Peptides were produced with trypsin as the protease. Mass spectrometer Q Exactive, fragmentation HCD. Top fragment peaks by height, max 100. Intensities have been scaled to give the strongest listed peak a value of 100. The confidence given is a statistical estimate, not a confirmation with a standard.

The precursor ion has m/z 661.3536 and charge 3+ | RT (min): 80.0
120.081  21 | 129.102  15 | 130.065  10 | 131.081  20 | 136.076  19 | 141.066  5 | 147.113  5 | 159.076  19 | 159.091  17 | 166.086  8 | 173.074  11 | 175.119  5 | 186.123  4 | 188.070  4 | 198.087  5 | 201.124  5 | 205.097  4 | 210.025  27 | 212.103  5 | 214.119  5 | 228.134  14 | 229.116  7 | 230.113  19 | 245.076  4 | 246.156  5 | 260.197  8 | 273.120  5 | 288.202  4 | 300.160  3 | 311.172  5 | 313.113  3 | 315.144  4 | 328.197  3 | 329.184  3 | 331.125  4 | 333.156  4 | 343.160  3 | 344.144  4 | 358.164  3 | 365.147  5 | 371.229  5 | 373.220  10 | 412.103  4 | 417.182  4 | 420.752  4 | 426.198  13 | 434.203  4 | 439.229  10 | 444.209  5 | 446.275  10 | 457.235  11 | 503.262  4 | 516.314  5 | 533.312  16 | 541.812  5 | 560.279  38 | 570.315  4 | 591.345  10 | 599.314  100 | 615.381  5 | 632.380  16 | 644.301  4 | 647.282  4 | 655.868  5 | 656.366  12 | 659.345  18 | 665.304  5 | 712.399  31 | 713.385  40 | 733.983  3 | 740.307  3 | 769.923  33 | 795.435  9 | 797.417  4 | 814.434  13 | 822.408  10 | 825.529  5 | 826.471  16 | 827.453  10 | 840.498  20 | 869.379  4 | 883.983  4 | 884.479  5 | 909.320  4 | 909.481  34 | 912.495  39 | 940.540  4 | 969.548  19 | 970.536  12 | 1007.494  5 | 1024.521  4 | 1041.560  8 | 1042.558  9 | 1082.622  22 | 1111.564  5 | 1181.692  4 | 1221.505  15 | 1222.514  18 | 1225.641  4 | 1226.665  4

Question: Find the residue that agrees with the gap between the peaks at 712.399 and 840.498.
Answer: Peak-to-peak difference 128.099; matches lysine (K), residue mass 128.095.

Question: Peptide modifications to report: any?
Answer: No, none.

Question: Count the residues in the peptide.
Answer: 18 residues.

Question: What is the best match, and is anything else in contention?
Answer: GTGDLLDEVLEKLPETPR
How sure: high
Could also be: n/a

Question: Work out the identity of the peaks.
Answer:
- 131.081: a2
- 141.066: b2-H2O
- 159.076: b2
- 175.119: y1
- 198.087: b3-H2O
- 201.124: int(DL-CO)
- 229.116: int(DL)
- 245.076: int(DE)
- 300.160: y5++
- 313.113: b4-H2O
- 331.125: b4
- 344.144: int(DEV)
- 358.164: int(LDE)
- 371.229: int(LEK)
- 373.220: y3
- 420.752: y7++
- 426.198: b5-H2O
- 444.209: b5
- 541.812: y9++
- 591.345: y10++
- 599.314: y5
- 655.868: y11++
- 712.399: y6
- 713.385: y12++
- 769.923: y13++
- 826.471: y14++
- 840.498: y7
- 883.983: y15++
- 884.479: y15++ M+1
- 912.495: y16++
- 969.548: y8
- 1082.622: y9
- 1181.692: y10

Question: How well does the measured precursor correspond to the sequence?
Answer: Since the calculated m/z is 661.3529, the error works out to +1.1 ppm.

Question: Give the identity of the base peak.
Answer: That peak, m/z 599.314, is y5: the last 5 residues (PETPR), charge 1+.

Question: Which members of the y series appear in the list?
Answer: y1, y3, y5, y6, y7, y8, y9, y10, y11, y12, y13, y14, y15 and y16.